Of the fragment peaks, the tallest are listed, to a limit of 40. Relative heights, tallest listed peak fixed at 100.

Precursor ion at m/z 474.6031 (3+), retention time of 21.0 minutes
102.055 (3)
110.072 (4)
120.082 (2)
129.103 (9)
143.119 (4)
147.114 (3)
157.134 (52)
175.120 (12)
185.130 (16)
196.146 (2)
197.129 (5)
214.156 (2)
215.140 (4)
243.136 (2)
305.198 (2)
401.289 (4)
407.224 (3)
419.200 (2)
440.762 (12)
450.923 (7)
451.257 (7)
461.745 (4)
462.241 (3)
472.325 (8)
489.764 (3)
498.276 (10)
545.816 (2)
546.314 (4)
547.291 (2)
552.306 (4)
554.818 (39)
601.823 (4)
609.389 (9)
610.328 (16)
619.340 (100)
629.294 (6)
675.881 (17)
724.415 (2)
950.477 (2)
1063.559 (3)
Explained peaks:
175.120  y1
401.289  y3
472.325  y4
609.389  y5
305.198  y5 2+
724.415  y6
440.762  y7 2+
498.276  y8 2+
554.818  y9 2+
619.340  y10 2+
675.881  y11 2+
450.923  y11 3+
185.130  b2
950.477  b8
489.764  y8-NH3 2+
545.816  y9-H2O 2+
157.134  a2
215.140  LE-CO internal
243.136  LE internal
102.055  immonium E
110.072  immonium H
451.257  y11 3+ 13C
Potential peptides:
- ALELN[Deamidated]RDHALIR [0.99]
Calculated monoisotopic mass: 1420.7787 Da; Error: +6.2 ppm; Explained intensity: 80%; Cleavages seen: 10 of 11; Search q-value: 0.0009; Protein: Chaperone protein HtpG (htpG, A0A4P6HHB8); Position in protein: 572-583

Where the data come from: The sample: material: cells; genotype: wild type; treatment: electron donor: methanol; dose: 20 mM; medium: sulfate basal medium with cobalt and vitamin B12; time: mid-exponential phase. The enzyme used for digestion was trypsin. Acquired on Orbitrap Exploris 480 with HCD.